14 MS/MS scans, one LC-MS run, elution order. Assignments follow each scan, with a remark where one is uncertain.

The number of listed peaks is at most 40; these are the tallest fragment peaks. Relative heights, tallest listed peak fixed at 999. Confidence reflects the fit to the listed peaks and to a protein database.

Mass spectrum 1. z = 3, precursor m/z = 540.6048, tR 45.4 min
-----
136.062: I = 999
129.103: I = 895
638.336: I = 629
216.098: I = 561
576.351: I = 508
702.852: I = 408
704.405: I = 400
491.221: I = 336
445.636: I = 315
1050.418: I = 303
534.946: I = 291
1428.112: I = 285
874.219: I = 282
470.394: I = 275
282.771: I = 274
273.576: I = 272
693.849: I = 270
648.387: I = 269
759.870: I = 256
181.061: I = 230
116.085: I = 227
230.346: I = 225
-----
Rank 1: TNEDDVNKQSSVRK
Probability: 0.90
Next best: none
Calculated monoisotopic mass: 1618.7911 Da | Matched intensity: 46% | Backbone bonds with an ion: 5 of 13 | Neutral mass: 1618.793 Da | Order not shown by the fragments: D4-K8, S10-K14
Labelled peaks: 129.10 (y1-H2O); 216.10 (b2); 576.35 (y5); 638.34 (y11++); 693.85 (y12-H2O++); 702.85 (y12++); 704.41 (y6); 759.87 (y13++)

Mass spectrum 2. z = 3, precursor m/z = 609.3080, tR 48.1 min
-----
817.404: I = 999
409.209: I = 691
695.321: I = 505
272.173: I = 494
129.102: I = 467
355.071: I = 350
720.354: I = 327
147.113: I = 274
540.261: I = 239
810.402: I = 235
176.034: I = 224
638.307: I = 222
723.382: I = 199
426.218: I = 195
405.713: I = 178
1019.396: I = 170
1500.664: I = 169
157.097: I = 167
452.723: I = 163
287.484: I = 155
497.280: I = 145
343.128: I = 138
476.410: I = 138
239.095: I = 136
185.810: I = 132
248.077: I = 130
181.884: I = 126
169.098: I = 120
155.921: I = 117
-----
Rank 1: KPPTANNSQAPATNSEAK
Probability: 0.90
Next best: none
Calculated monoisotopic mass: 1824.8966 Da | Matched intensity: 44% | Backbone bonds with an ion: 5 of 17 | Neutral mass: 1824.902 Da | Order not shown by the fragments: K1-N7, Q9-A10, A12-A17
Labelled peaks: 129.10 (y1-H2O); 147.11 (y1); 405.71 (b8++); 409.21 (y8++); 720.35 (y7); 723.38 (b7); 810.40 (b8); 817.40 (y8)

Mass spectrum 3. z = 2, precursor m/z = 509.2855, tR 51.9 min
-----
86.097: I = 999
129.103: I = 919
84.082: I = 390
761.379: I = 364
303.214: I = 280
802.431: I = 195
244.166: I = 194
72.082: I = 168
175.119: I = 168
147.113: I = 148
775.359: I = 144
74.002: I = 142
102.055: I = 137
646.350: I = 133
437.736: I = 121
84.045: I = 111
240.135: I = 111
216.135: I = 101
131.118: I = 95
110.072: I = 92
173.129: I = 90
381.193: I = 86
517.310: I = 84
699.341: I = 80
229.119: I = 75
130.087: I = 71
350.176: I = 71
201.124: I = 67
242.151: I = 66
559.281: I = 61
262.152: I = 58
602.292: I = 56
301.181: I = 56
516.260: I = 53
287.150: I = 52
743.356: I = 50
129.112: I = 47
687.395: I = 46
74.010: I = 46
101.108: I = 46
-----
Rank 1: SKDATASLPK
Probability: 0.90
Next best: none
Calculated monoisotopic mass: 1016.5502 Da | Matched intensity: 49% | Backbone bonds with an ion: 3 of 9 | Neutral mass: 1016.556 Da | Order not shown by the fragments: S1-K2, D3-L8
Labelled peaks: 84.08 (immonium K-NH3); 86.10 (immonium L/I); 101.11 (immonium K); 129.10 (y1-H2O); 130.09 (y1-NH3); 147.11 (y1); 216.14 (b2); 244.17 (y2); 802.43 (y8)

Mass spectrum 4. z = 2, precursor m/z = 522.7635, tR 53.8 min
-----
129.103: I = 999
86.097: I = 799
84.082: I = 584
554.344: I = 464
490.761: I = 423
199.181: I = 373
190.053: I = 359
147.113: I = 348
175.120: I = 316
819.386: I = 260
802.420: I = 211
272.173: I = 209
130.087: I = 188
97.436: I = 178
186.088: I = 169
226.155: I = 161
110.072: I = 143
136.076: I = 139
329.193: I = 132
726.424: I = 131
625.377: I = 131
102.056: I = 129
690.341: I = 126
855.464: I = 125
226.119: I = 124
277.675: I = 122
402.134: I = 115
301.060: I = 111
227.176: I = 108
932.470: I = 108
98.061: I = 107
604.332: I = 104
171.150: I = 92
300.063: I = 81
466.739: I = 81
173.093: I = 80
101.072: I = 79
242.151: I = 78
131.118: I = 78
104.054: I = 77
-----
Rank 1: (ac)-M(ox)ETAPKPGR
Probability: 0.99
Next best: none
Calculated monoisotopic mass: 1043.5070 Da | Matched intensity: 36% | Backbone bonds with an ion: 6 of 8 | Neutral mass: 1043.512 Da | Order not shown by the fragments: P5-K6, P7-G8
Labelled peaks: 84.08 (immonium K-NH3); 102.06 (immonium E); 104.05 (immonium M); 175.12 (y1); 190.05 (b1); 277.68 (y5++); 329.19 (y3); 402.13 (b3-H2O); 490.76 (parent-CH4SO++); 554.34 (y5); 625.38 (y6); 726.42 (y7); 855.46 (y8)

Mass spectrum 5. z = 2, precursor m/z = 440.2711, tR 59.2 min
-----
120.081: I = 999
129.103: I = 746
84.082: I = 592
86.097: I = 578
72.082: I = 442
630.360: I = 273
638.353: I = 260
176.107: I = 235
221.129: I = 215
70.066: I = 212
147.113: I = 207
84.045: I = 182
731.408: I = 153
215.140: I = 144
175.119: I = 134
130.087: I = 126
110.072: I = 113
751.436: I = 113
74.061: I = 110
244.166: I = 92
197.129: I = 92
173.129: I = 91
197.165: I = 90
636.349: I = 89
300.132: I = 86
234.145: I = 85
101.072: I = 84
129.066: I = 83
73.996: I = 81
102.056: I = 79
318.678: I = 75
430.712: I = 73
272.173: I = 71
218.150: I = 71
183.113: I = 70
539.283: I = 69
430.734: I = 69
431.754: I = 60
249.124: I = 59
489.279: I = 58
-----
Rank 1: KIVASFSK
Probability: 0.98
Next best: none
Calculated monoisotopic mass: 878.5226 Da | Matched intensity: 57% | Backbone bonds with an ion: 5 of 7 | Neutral mass: 878.528 Da | Order not shown by the fragments: A4-F6
Labelled peaks: 72.08 (immonium V); 84.08 (immonium K-NH3); 86.10 (immonium L/I); 120.08 (immonium F); 129.10 (y1-H2O); 130.09 (y1-NH3); 147.11 (y1); 234.15 (y2); 431.75 (parent-NH3++); 539.28 (y5); 638.35 (y6); 751.44 (y7)

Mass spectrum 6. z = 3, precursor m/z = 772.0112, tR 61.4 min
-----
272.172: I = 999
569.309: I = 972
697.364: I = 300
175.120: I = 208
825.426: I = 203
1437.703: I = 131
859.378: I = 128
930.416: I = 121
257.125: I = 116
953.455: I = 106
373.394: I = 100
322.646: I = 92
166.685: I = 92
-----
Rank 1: ADADKSEAAAGDDGSQQQPAEPR
Probability: 0.90
Next best: none
Calculated monoisotopic mass: 2313.0105 Da | Matched intensity: 85% | Backbone bonds with an ion: 7 of 22 | Neutral mass: 2313.012 Da | Order not shown by the fragments: A1-A9, G11-Q16, P19-E21
Labelled peaks: 175.12 (y1); 257.13 (QQ internal); 272.17 (y2); 569.31 (y5); 697.36 (y6); 825.43 (y7); 859.38 (b9); 930.42 (b10)

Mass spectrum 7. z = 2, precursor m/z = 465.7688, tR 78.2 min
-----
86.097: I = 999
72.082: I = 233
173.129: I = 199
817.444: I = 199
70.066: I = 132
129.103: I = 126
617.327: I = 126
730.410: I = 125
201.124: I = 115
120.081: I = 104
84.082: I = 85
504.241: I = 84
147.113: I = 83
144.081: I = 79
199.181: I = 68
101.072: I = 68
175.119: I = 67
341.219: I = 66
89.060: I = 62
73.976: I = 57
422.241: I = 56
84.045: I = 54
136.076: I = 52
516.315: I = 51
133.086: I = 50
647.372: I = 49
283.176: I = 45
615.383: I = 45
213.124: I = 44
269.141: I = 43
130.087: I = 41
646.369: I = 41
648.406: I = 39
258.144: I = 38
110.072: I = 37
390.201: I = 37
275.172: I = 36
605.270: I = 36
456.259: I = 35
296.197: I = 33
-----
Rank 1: ISLLNNEK
Probability: 0.99
Next best: none
Calculated monoisotopic mass: 929.5182 Da | Matched intensity: 61% | Backbone bonds with an ion: 6 of 7 | Neutral mass: 929.523 Da | Order not shown by the fragments: N6-E7
Labelled peaks: 84.05 (immonium E-H2O); 84.08 (immonium K-NH3); 86.10 (immonium L/I); 129.10 (y1-H2O); 130.09 (y1-NH3); 147.11 (y1); 173.13 (a2); 201.12 (b2); 258.14 (y2-H2O); 296.20 (b3-H2O); 341.22 (LLN internal); 390.20 (y3); 504.24 (y4); 617.33 (y5); 730.41 (y6); 817.44 (y7)

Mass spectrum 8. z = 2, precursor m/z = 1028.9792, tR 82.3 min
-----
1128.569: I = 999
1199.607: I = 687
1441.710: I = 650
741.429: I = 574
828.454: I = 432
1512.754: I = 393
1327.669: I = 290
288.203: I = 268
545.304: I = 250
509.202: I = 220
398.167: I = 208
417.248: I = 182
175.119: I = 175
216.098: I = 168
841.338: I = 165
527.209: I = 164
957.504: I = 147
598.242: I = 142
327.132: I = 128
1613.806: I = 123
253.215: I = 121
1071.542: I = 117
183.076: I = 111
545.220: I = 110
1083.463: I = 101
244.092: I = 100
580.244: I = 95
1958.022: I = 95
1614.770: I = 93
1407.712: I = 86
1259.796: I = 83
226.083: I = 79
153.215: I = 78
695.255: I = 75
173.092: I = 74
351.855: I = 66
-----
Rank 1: EAENTANQAGNESPVQELR
Probability: 0.90
Next best: none
Calculated monoisotopic mass: 2055.9457 Da | Matched intensity: 82% | Backbone bonds with an ion: 14 of 18 | Neutral mass: 2055.944 Da | Order not shown by the fragments: E1-N4, P14-V15
Labelled peaks: 173.09 (a2); 175.12 (y1); 183.08 (b2-H2O); 216.10 (NT internal); 226.08 (EN-H2O internal); 244.09 (EN internal); 288.20 (y2); 417.25 (y3); 527.21 (b5-H2O); 545.22 (b5); 545.30 (y4); 598.24 (b6-H2O); 741.43 (y6); 828.45 (y7); 841.34 (b8-NH3); 957.50 (y8); 1071.54 (y9); 1128.57 (y10); 1199.61 (y11); 1327.67 (y12); 1441.71 (y13); 1512.75 (y14); 1613.81 (y15)

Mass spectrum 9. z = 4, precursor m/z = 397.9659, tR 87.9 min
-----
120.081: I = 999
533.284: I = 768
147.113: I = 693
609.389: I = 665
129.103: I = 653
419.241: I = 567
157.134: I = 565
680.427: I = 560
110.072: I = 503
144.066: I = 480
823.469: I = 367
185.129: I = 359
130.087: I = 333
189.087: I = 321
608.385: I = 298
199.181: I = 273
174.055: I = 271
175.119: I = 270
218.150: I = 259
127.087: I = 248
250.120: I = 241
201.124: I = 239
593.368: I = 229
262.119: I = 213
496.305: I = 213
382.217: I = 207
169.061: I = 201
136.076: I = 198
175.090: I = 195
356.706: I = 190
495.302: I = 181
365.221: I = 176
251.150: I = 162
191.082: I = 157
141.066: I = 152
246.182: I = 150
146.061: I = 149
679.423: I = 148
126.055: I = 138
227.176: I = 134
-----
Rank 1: DTADLIHPSHLIEK
Probability: 0.60
Next best: another sequence or form, probability 0.40
Neutral mass: 1587.834 Da
Labelled peaks: 110.07 (immonium H); 129.10 (y1-H2O); 130.09 (y1-NH3); 147.11 (y1); 189.09 (a2); 823.47 (y7)

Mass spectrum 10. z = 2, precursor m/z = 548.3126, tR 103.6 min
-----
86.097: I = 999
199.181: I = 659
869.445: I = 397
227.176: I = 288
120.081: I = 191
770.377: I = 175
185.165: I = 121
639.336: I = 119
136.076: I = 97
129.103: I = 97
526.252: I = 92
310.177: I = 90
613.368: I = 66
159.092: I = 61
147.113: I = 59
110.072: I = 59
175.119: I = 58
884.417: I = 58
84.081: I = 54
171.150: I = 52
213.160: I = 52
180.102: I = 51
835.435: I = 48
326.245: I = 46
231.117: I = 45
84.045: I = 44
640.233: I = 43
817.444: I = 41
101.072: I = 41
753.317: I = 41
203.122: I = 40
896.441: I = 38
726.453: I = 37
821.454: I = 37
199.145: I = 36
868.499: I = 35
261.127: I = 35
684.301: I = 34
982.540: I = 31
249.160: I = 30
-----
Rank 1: LIVMLSEYK
Probability: 0.99
Next best: none
Calculated monoisotopic mass: 1094.6046 Da | Matched intensity: 76% | Backbone bonds with an ion: 6 of 8 | Neutral mass: 1094.611 Da | Order not shown by the fragments: S6-E7
Labelled peaks: 84.05 (immonium E-H2O); 84.08 (immonium K-NH3); 86.10 (immonium L/I); 129.10 (y1-H2O); 136.08 (immonium Y); 147.11 (y1); 185.17 (IV-CO internal); 199.18 (a2); 203.12 (VM-CO internal); 213.16 (IV internal); 227.18 (b2); 231.12 (VM internal); 310.18 (y2); 326.25 (b3); 526.25 (y4); 639.34 (y5); 770.38 (y6); 869.45 (y7)

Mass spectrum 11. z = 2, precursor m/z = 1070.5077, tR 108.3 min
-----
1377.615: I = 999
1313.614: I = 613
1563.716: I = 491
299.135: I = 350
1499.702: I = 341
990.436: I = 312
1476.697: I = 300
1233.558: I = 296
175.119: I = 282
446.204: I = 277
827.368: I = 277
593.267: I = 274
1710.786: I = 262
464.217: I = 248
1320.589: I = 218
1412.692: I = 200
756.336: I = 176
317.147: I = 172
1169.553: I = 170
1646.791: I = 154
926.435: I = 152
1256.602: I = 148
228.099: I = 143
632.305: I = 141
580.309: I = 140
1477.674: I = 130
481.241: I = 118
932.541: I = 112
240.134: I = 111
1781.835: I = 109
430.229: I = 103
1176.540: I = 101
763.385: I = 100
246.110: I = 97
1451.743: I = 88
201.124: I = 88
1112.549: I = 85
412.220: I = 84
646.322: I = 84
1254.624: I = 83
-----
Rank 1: ISGTAFSVGSGSVYAYGVM(ox)DR
Probability: 0.99
Next best: none
Calculated monoisotopic mass: 2138.9943 Da | Matched intensity: 73% | Backbone bonds with an ion: 14 of 20 | Neutral mass: 2139.001 Da | Order not shown by the fragments: I1-S2, G3-T4, S12-V13, G17-D20
Labelled peaks: 175.12 (y1); 201.12 (b2); 228.10 (SGT-H2O internal); 240.13 (b3-H2O); 246.11 (SGT internal); 317.15 (SGTA internal); 412.22 (b5-H2O); 430.23 (b5); 593.27 (y5); 646.32 (b7-H2O); 756.34 (y6); 827.37 (y7); 926.44 (y8-CH4SO); 990.44 (y8); 1169.55 (y11-CH4SO); 1176.54 (y10); 1233.56 (y11); 1313.61 (y13-CH4SO); 1320.59 (y12); 1377.62 (y13); 1412.69 (y14-CH4SO); 1476.70 (y14); 1563.72 (y15); 1646.79 (y16-CH4SO); 1710.79 (y16); 1781.84 (y17)

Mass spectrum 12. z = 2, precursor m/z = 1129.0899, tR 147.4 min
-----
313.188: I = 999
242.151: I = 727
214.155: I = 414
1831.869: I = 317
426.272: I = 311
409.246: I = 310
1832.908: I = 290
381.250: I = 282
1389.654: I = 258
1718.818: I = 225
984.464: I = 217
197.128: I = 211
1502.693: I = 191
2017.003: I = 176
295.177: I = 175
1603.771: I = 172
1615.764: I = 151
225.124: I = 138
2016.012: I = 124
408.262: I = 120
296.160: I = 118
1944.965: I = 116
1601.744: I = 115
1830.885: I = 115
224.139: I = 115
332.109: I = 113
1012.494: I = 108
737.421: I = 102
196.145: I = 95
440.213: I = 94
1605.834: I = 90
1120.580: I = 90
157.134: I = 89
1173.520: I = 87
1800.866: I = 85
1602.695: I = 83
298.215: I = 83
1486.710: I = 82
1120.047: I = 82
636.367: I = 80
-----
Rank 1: QLAILDTLYEIHGLESDEVV
Probability: 0.90
Next best: none
Calculated monoisotopic mass: 2256.1525 Da | Matched intensity: 72% | Backbone bonds with an ion: 7 of 19 | Neutral mass: 2256.165 Da | Order not shown by the fragments: Q1-L2, T7-L8, Y9-I11, H12-V20
Labelled peaks: 214.16 (a2); 224.14 (b2-H2O); 225.12 (b2-NH3); 242.15 (b2); 295.18 (b3-H2O); 296.16 (b3-NH3); 298.22 (LAI internal); 313.19 (b3); 332.11 (ESD internal); 408.26 (b4-H2O); 409.25 (b4-NH3); 426.27 (b4); 636.37 (b6-H2O); 737.42 (b7-H2O); 984.46 (y9); 1012.49 (b18-NH3++); 1120.58 (parent-NH3++); 1389.65 (y12); 1603.77 (y14); 1718.82 (y15); 1831.87 (y16); 1944.97 (y17); 2016.01 (y18); 2017.00 (y18 iso1)

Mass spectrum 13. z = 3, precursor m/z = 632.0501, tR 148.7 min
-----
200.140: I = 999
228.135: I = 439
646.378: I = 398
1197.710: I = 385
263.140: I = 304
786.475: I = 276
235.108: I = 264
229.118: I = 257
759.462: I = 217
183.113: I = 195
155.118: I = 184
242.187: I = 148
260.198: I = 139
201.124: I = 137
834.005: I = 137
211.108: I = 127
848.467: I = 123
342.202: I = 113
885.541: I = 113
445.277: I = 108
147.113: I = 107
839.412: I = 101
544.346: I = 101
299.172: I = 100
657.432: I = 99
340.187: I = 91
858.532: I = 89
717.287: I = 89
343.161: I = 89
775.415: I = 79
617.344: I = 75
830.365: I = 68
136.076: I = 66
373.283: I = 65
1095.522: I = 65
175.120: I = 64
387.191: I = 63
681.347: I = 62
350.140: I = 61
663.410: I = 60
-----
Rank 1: NLDLLKPLEVLGSEILK
Probability: 0.99
Next best: none
Calculated monoisotopic mass: 1893.1187 Da | Matched intensity: 63% | Backbone bonds with an ion: 10 of 16 | Neutral mass: 1893.128 Da | Order not shown by the fragments: N1-L2, P7-E9, G12-E14
Labelled peaks: 147.11 (y1); 200.14 (a2); 201.12 (LD-CO internal); 211.11 (b2-NH3); 228.14 (b2); 229.12 (LD internal); 242.19 (y2-H2O); 260.20 (y2); 340.19 (PLE internal); 342.20 (LDL internal); 343.16 (b3); 373.28 (y3); 387.19 (LGSE internal); 445.28 (b8-H2O++); 646.38 (y6); 663.41 (y12++); 759.46 (y7); 834.01 (y15++); 858.53 (y8); 1197.71 (y11)
Probably mixed in: NLATAYDNFVELVANLK (3+), giving 299.17 (b3); 544.35 (y5); 657.43 (y6); 786.48 (y7); 885.54 (y8)

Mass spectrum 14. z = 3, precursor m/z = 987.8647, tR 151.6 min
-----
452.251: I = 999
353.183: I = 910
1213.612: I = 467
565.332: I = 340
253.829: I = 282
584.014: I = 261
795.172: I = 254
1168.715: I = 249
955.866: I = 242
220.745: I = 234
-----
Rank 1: (pyro)-QLQVLAGIYPIAQIQEPYTSVGYLASR
Probability: 0.60
Next best: another sequence or form, probability 0.40
Neutral mass: 2960.572 Da
Labelled peaks: 353.18 (b3); 452.25 (b4); 565.33 (b5); 1213.61 (y11)

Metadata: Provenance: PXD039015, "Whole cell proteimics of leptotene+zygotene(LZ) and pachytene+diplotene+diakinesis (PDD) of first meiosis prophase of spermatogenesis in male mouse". The sample material stems from Mus musculus. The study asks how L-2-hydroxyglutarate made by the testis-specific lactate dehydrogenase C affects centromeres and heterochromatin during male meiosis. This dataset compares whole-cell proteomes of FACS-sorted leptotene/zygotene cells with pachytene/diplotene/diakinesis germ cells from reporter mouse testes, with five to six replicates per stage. The sample was digested using trypsin. Acquired on Q Exactive Plus with HCD.